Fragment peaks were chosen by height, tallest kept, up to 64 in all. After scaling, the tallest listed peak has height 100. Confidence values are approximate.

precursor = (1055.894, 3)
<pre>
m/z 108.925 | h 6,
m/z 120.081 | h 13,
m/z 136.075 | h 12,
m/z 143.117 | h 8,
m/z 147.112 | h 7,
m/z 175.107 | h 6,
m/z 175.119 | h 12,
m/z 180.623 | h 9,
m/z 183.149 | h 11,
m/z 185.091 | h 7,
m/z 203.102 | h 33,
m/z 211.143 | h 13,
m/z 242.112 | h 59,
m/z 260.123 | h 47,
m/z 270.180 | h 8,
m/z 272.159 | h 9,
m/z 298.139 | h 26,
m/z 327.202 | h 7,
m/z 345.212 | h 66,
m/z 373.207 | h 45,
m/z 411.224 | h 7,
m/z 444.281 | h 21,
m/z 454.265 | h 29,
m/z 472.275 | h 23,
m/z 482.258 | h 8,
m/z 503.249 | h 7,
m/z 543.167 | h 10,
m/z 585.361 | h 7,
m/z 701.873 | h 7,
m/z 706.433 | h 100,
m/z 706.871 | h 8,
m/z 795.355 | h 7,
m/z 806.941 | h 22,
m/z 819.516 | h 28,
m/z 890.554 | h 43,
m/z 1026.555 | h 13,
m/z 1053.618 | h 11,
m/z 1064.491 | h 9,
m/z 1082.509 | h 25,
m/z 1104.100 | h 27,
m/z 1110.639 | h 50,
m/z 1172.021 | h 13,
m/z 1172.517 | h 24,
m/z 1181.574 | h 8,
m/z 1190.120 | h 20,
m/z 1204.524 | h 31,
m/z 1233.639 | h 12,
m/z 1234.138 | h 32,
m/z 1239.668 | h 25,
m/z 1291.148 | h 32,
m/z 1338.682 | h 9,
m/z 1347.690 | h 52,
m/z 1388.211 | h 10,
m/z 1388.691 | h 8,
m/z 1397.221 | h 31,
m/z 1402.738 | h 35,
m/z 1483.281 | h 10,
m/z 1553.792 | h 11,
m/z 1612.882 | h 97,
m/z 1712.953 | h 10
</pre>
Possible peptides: not identified

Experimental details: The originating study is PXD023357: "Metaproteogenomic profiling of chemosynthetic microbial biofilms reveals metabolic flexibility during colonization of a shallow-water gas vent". The sample: organism: microbial mat metagenome (Epsilon- and Gammaproteobacteria); material: filamentous microbial biofilm; setting: shallow-water marine gas vent, about 3 m depth; extract: total protein, Laemmli buffer and urea, in-gel trypsin digest; method: label-free nanoLC-MS/MS, C18, Q Exactive HF, data-dependent acquisition. The proteins had been digested by trypsin.